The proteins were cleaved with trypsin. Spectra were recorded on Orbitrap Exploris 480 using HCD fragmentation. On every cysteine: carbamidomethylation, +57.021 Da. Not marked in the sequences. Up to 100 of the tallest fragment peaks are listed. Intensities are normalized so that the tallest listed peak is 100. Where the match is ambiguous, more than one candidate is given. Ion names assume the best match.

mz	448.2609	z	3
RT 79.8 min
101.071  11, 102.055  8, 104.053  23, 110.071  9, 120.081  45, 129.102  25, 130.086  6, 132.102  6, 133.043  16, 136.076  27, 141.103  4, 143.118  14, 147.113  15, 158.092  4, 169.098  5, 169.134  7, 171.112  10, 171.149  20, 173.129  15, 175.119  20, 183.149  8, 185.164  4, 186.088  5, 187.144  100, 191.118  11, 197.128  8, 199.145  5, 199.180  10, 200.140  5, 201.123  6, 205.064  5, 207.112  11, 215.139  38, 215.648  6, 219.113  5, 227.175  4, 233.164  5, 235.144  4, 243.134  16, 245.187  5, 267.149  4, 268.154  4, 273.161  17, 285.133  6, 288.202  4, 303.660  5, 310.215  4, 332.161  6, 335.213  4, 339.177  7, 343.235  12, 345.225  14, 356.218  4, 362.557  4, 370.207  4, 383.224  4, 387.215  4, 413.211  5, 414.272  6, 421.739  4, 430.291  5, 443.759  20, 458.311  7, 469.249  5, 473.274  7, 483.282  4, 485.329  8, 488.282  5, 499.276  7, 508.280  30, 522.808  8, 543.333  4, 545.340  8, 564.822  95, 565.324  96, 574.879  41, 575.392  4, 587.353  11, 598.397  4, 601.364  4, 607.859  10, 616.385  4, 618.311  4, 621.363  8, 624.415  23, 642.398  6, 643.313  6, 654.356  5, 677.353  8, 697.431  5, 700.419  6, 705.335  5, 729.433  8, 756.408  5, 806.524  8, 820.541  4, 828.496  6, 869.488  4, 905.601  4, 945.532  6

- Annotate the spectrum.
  {"y1 +R": 175.12, "y3 +RV": 430.29, "y3++": 215.65, "y4++ +D": 273.16, "y6++ +ID": 387.22, "y7++ +L": 443.76, "y8++ +E": 508.28, "y9++ +L": 564.82, "y10++ +L": 621.36, "b2 +TL": 215.14, "y1-NH3": 158.09, "y5-NH3": 643.31, "y7-NH3": 869.49, "y8-H2O++": 499.28, "b2-H2O": 197.13, "b3-H2O": 310.22, "a2": 187.14, "internal-LLE": 356.22, "immonium E": 102.06, "y9++ 13C": 565.32}

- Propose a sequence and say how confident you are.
  TLLELIDDRVR
How sure: 0.99